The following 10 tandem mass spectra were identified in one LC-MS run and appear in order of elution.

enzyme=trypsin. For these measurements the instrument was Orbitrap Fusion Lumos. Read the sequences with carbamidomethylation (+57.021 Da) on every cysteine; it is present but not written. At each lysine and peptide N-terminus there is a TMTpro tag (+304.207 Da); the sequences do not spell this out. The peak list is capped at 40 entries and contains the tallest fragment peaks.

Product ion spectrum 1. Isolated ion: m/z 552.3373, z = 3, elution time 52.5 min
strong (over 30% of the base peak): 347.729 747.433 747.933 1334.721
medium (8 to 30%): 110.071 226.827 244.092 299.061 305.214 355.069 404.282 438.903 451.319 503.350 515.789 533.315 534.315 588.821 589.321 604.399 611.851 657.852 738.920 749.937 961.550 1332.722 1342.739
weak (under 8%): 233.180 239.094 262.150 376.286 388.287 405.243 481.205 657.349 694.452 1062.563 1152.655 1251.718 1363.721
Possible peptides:
  VVTLEDSRK 99%
PTMs: only the fixed ones
Intensity explained: 30%
Bonds covered: 6 of 8
Matched peaks: cleaved tag at 305.214, y3++ at 347.729, a1 at 376.286, b1 at 404.282, y4++ at 405.243, y1 at 451.319, b2 at 503.350, b3 at 604.399, y3 at 694.452, b6 at 961.550, y7 at 1152.655, y8 at 1251.718

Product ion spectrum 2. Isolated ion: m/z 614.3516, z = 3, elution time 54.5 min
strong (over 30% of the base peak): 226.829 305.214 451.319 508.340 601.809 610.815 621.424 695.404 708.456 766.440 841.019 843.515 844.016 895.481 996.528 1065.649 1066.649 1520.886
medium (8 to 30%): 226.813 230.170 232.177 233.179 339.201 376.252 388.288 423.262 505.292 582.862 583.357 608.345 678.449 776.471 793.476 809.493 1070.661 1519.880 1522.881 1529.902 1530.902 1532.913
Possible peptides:
  AFTAAETHSIGK 99%
PTMs: only the fixed ones
Intensity explained: 45%
Bonds covered: 9 of 11
Matched peaks: cleaved tag at 305.214, b1 at 376.252, y5++ at 423.262, y1 at 451.319, y2 at 508.340, b9-H2O++ at 601.809, parent-H2O+++ at 608.345, b9++ at 610.815, y3 at 621.424, b4 at 695.404, y4 at 708.456, b5 at 766.440, b6 at 895.481, b7 at 996.528

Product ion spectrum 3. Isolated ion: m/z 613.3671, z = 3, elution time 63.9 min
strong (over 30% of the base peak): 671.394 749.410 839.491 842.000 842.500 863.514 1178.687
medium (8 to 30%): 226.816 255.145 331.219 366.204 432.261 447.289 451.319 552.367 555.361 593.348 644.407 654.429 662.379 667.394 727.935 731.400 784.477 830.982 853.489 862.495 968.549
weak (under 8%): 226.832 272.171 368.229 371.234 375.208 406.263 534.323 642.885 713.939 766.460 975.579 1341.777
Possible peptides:
  AASQSIIPVDTK 99%
PTMs: only the fixed ones
Intensity explained: 31%
Bonds covered: 10 of 11
Matched peaks: y5++ at 432.261, b2 at 447.289, y1 at 451.319, b3 at 534.323, y2 at 552.367, b4 at 662.379, y3 at 667.394, b5-H2O at 731.400, b5 at 749.410, y4 at 766.460, b6 at 862.495, y5 at 863.514, b7 at 975.579
Another precursor seems to contribute: TVRPIANEVGILPR/3 at m/z 613.71, with y2 at 272.171, y5 at 555.361, y6 at 654.429, y9 at 968.549, y11 at 1178.687, b10 at 1341.777

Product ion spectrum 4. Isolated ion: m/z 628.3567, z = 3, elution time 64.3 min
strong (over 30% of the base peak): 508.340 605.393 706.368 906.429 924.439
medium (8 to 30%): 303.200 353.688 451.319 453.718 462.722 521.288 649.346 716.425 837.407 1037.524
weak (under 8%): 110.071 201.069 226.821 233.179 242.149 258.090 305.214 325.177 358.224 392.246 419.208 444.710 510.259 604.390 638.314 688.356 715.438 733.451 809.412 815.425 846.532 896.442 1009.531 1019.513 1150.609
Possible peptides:
  SEQGMSLLQPGK 99%
PTMs: only the fixed ones
Intensity explained: 81%
Bonds covered: 11 of 11
Matched peaks: int(LQ) at 242.149, y3++ at 303.200, cleaved tag at 305.214, b1 at 392.246, y1 at 451.319, y2 at 508.340, b2 at 521.288, y3 at 605.393, b3 at 649.346, b4-H2O at 688.356, b4 at 706.368, y4-H2O at 715.438, y4-NH3 at 716.425, y4 at 733.451, a5 at 809.412, b5 at 837.407, y5 at 846.532, a6 at 896.442, b6-H2O at 906.429, b6 at 924.439, a7 at 1009.531, b7-H2O at 1019.513, b7 at 1037.524, b8 at 1150.609

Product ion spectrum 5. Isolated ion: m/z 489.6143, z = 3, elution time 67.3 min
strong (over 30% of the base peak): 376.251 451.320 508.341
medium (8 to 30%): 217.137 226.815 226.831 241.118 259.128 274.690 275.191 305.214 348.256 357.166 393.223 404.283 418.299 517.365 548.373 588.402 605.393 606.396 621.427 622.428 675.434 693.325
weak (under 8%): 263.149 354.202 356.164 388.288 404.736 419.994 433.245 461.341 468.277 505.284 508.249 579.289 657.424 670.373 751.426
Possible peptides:
  VIASVNADFAR 90%
PTMs: only the fixed ones
Intensity explained: 17%
Bonds covered: 8 of 10
Matched peaks: cleaved tag at 305.214, y3 at 393.223, b1 at 404.283, y4 at 508.249, b2 at 517.365, y5 at 579.289, b3 at 588.402, b4-H2O at 657.424, b4 at 675.434, y6 at 693.325

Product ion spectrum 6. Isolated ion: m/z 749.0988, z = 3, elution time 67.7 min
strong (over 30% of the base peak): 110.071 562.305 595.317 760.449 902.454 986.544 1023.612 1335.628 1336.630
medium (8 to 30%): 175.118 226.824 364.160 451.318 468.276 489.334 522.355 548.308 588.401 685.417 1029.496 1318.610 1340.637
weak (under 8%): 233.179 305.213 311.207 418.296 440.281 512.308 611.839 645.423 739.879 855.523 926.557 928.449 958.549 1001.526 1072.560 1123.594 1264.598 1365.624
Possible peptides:
  LAVGDPEHVPAGIYAK 99%
PTMs: only the fixed ones
Intensity explained: 50%
Bonds covered: 13 of 15
Matched peaks: imm H at 110.071, cleaved tag at 305.213, int(PEH) at 364.160, b1 at 418.296, y1 at 451.318, b2 at 489.334, y7++ at 512.308, y2 at 522.355, b8++ at 562.305, b3 at 588.401, b9++ at 611.839, b4 at 645.423, y3 at 685.417, b5 at 760.449, y5 at 855.523, y6 at 926.557, a7 at 958.549, b7 at 986.544, y7 at 1023.612, b8 at 1123.594
Another precursor seems to contribute: YTFADVASYR/2 at m/z 748.89, with y1 at 175.118, y5 at 595.317, b5 at 902.454, y8 at 928.449, b6 at 1001.526, y9 at 1029.496, b7 at 1072.560

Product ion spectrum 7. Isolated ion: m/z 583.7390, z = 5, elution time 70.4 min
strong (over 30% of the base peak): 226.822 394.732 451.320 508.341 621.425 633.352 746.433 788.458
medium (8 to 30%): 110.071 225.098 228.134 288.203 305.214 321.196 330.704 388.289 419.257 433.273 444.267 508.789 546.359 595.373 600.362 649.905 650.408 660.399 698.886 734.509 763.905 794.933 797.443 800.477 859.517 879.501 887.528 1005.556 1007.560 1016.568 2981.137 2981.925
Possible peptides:
  NVDIILNAQTTEVKGDGSK 98%
PTMs: only the fixed ones
Intensity explained: 26%
Bonds covered: 9 of 18
Matched peaks: cleaved tag at 305.214, b1 at 419.257, y1 at 451.320, y3 at 595.373, y6++ at 600.362, b3 at 633.352, y7++ at 649.905, b4 at 746.433, b5 at 859.517, y11++ at 879.501
Another precursor seems to contribute: QLNQVEILGK/3 at m/z 584.03, with y2 at 508.341, b2 at 546.359, y3 at 621.425, b3 at 660.399, y4 at 734.509, b4 at 788.458, b5 at 887.528, b6 at 1016.568

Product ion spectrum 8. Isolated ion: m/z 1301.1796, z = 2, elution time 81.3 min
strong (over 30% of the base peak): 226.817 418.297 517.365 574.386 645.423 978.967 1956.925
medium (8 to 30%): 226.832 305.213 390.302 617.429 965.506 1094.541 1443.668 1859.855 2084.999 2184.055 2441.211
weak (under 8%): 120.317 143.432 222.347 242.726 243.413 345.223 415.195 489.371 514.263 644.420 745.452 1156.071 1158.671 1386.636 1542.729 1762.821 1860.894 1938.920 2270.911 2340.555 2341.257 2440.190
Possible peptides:
  LVGAPPGYVGYEEGGYLTEAVR 99%
PTMs: only the fixed ones
Intensity explained: 74%
Bonds covered: 11 of 21
Matched peaks: cleaved tag at 305.213, y3 at 345.223, a1 at 390.302, int(PPGY) at 415.195, b1 at 418.297, a2 at 489.371, int(PPGYV) at 514.263, b2 at 517.365, b3 at 574.386, a4 at 617.429, b4 at 645.423, y9 at 965.506, y18++ at 978.967, y10 at 1094.541, b9 at 1158.671, y12 at 1386.636, y13 at 1443.668, y14 at 1542.729, y16 at 1762.821, y18-H2O at 1938.920, y18 at 1956.925, y20 at 2084.999, y21 at 2184.055

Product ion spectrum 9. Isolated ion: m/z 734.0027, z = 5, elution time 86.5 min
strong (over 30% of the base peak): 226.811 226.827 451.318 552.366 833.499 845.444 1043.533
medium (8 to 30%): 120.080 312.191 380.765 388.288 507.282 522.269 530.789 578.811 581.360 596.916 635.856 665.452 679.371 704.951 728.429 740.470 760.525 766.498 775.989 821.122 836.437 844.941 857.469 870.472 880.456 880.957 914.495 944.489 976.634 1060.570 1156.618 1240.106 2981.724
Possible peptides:
  YIEVHNPLSTTEAQFEGQEIVPITLTK 90%
PTMs: only the fixed ones
Intensity explained: 44%
Bonds covered: 12 of 26
Matched peaks: imm F at 120.080, int(PIT) at 312.191, y1 at 451.318, b6++ at 530.789, y2 at 552.366, b2 at 581.360, b8++ at 635.856, y3 at 665.452, b9++ at 679.371, y4 at 766.498, b12++ at 844.941, b12++ isotope at 845.444, b13++ at 880.456, b13++ isotope at 880.957, b14++ at 944.489, y6 at 976.634, b6 at 1060.570

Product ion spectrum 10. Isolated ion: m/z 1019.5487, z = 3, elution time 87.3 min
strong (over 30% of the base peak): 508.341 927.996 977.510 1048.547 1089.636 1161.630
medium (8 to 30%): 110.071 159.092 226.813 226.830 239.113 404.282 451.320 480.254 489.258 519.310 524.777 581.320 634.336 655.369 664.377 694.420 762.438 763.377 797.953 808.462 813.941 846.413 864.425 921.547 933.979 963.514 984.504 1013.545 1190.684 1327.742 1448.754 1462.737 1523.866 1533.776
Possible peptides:
  VDDETLALWDAPVHTPALNWGK 99%
PTMs: only the fixed ones
Intensity explained: 79%
Bonds covered: 18 of 21
Matched peaks: imm H at 110.071, imm W at 159.092, int(HT) at 239.113, b1 at 404.282, y1 at 451.320, y2 at 508.341, b2 at 519.310, b3 at 634.336, y9-H2O++ at 655.369, y9++ at 664.377, y3 at 694.420, y11++ at 762.438, b4 at 763.377, y12++ at 797.953, y4 at 808.462, b5-H2O at 846.413, b5 at 864.425, y5 at 921.547, b14++ at 933.979, b6 at 977.510, b15++ at 984.504, parent-H2O+++ at 1013.545, b7 at 1048.547, y7 at 1089.636, b8 at 1161.630, y8 at 1190.684, y9 at 1327.742, b10 at 1462.737, y11 at 1523.866, b11 at 1533.776